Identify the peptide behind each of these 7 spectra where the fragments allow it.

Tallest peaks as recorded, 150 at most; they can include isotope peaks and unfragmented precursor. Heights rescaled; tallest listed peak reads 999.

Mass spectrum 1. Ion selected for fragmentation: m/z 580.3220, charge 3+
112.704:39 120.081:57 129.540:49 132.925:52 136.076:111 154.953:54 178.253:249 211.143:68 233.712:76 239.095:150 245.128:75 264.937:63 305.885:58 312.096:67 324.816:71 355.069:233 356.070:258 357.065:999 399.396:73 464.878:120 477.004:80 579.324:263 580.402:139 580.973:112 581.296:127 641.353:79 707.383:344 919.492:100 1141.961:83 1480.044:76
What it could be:
* LPFTPLSYIQGLSHR[+10.0083] [0.60]
* none of these [0.40]
Peak labels: 120.08 = imm(F), 136.08 = imm(Y), 211.14 = b2, 707.38 = y6, 919.49 = b8

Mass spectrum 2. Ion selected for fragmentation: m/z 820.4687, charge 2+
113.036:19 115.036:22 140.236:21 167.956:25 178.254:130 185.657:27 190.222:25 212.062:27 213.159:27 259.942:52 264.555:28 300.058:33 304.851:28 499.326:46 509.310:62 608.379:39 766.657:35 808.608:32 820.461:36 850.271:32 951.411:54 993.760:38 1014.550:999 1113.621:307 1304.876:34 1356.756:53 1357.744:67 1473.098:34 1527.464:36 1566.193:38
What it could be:
* LGLGSVVPVEYLLDR[+10.0083] [0.60]
* none of these [0.40]
Peak labels: 509.31 = b6-H2O, 608.38 = b7-H2O, 820.46 = parent^2+, 1014.55 = y8, 1113.62 = y9, 1356.76 = y12, 1357.74 = y12 iso1

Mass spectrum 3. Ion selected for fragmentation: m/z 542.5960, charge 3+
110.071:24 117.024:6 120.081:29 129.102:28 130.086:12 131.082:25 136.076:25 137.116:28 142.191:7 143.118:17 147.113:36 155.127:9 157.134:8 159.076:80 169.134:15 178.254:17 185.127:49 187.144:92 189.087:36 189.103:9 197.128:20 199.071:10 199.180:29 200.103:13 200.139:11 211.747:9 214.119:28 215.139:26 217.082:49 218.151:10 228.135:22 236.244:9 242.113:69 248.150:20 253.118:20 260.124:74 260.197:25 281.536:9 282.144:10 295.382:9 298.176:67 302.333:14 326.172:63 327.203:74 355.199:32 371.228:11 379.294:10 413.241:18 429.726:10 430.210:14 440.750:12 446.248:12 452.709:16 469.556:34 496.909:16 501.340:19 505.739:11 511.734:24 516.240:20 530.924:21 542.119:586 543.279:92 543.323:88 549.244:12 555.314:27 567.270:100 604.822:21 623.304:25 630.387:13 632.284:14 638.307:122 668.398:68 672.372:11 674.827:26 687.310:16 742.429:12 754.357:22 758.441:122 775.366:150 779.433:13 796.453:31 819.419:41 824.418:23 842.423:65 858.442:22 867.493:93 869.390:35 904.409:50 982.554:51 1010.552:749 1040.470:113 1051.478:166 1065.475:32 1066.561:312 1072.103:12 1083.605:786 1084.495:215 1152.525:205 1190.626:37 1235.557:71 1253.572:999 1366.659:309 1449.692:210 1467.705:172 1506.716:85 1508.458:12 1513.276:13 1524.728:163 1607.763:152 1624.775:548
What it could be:
* TGTITTFEHAHNMR[+10.0083] [0.99]
Peak labels: 110.07 = imm(H), 120.08 = imm(F), 131.08 = a2, 159.08 = b2, 185.13 = y1, 187.14 = TI-CO internal, 197.13 = TI-H2O internal, 215.14 = TI internal, 242.11 = b3-H2O, 260.12 = b3, 355.20 = b4-H2O, 430.21 = y3, 452.71 = y7^2+, 567.27 = y4, 638.31 = y5, 674.83 = y11-H2O^2+, 754.36 = y13-NH3^2+, 775.37 = y6, 904.41 = y7, 1051.48 = y8, 1152.53 = y9, 1235.56 = y10-H2O, 1253.57 = y10, 1366.66 = y11, 1449.69 = y12-H2O, 1467.71 = y12, 1506.72 = y13-H2O, 1524.73 = y13

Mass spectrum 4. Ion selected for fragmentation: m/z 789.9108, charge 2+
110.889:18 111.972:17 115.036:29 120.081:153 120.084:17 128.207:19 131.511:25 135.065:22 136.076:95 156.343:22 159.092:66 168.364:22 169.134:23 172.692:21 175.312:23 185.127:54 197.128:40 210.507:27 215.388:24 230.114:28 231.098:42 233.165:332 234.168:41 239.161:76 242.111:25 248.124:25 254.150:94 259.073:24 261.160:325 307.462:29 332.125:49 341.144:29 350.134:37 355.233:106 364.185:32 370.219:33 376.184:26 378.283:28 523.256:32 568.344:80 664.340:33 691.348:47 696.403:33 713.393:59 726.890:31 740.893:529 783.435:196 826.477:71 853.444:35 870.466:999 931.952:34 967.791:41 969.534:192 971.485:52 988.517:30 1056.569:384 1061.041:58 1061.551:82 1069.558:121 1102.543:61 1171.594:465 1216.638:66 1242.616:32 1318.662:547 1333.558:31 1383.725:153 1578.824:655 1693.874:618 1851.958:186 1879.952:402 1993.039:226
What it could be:
* FLFDSVSSQNVGLR[+10.0083] [0.99]
Peak labels: 120.08 = imm(F), 185.13 = y1, 233.17 = a2, 234.17 = a2 iso1, 261.16 = b2, 332.13 = FDS-H2O internal, 350.13 = FDS internal, 355.23 = y3, 376.18 = LFD internal, 523.26 = b4, 568.34 = y5, 691.35 = b6-H2O, 696.40 = y6, 783.44 = y7, 853.44 = y8-NH3, 870.47 = y8, 969.53 = y9, 1056.57 = y10, 1171.59 = y11, 1318.66 = y12, 1578.82 = parent

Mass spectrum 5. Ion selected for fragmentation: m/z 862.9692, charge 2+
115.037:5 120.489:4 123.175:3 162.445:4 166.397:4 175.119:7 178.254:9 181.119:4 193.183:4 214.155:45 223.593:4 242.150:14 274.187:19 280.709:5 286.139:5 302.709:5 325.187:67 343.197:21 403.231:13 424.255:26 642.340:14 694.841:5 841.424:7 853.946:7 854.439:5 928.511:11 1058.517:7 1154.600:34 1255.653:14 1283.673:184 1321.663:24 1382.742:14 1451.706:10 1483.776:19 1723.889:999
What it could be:
* LSGALIK[+8.0142]GYEQDVGTR[+10.0083] [0.60]
* none of these [0.40]
Peak labels: 242.15 = GAL internal, 325.19 = y3-H2O, 343.20 = y3, 424.26 = b5-H2O, 642.34 = b12^2+, 853.95 = parent-H2O^2+, 854.44 = parent-H2O^2+ iso1, 1283.67 = b12, 1382.74 = b13

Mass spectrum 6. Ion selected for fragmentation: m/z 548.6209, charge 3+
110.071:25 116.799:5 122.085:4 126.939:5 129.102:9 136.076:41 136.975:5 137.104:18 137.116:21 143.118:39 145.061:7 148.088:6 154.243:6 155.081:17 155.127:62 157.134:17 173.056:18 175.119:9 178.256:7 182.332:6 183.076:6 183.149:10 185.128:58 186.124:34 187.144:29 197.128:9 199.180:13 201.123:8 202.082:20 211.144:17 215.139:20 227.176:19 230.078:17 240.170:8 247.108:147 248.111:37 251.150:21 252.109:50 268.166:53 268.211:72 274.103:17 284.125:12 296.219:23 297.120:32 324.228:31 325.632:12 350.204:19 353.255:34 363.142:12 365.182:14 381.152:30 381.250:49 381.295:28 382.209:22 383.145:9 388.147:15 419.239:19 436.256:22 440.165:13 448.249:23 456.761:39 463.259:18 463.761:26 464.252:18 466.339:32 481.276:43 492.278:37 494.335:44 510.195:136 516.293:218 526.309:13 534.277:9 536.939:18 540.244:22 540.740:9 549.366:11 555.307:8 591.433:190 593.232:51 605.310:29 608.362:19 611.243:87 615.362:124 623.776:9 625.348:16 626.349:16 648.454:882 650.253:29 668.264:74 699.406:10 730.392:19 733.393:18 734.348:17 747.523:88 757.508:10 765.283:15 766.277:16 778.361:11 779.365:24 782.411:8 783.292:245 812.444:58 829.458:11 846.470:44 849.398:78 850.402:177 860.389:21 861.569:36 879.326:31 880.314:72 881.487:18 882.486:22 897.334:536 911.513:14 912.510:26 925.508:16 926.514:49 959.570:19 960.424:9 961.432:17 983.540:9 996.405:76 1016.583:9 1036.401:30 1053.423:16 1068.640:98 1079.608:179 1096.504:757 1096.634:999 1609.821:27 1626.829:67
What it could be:
* HNEETGDNVGPLIIK[+8.0142] [0.99]
Peak labels: 110.07 = imm(H), 137.12 = y1-H2O, 145.06 = GD-CO internal, 155.08 = GP internal, 155.13 = y1, 173.06 = GD internal, 183.15 = PL-CO internal, 199.18 = LI-CO internal, 202.08 = DN-CO internal, 211.14 = PL internal, 227.18 = LI internal, 230.08 = DN internal, 252.11 = b2, 268.17 = GPL internal, 268.21 = y2, 274.10 = TGD internal, 296.22 = y5^2+, 297.12 = b5-H2O^2+, 324.23 = PLI internal, 325.63 = b6-H2O^2+, 363.14 = b3-H2O, 381.15 = b3, 381.25 = GPLI internal, 381.30 = y3, 383.15 = b7-H2O^2+, 388.15 = TGDN internal, 440.17 = b8-H2O^2+, 510.20 = b4, 591.43 = y5, 593.23 = b5-H2O, 611.24 = b5, 623.78 = b12-NH3^2+, 648.45 = y6, 650.25 = b6-H2O, 668.26 = b6, 747.52 = y7, 765.28 = b7-H2O, 783.29 = b7, 861.57 = y8, 879.33 = b8-H2O, 880.31 = b8-NH3, 897.33 = b8, 959.57 = y9-NH3, 996.41 = b9, 1016.58 = y10-NH3, 1036.40 = b10-NH3, 1053.42 = b10

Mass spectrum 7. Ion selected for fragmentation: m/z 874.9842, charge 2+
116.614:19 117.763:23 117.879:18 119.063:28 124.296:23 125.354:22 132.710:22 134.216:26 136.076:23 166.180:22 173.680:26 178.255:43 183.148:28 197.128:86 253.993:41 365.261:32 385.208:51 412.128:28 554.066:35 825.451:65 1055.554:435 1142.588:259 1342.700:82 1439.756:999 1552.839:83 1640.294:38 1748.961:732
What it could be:
* VPLPSLSPTMQAGTIAR[+10.0083] [0.90]
Peak labels: 197.13 = b2, 385.21 = PSLS internal, 825.45 = y16^2+, 1055.55 = y10, 1142.59 = y11, 1342.70 = y13, 1439.76 = y14, 1552.84 = y15, 1748.96 = parent

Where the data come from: Sample origin: Homo sapiens. Sample details: strain: Jurkat T cells with heavy-labelled Raji B cells; material: PD-1-OST affinity-purified complexes from cell lysate; extract: Strep-Tactin affinity purification. Digestion was done with trypsin. Instrument | Orbitrap Fusion Lumos. The software merged each recognised isotope cluster into one peak at charge 1.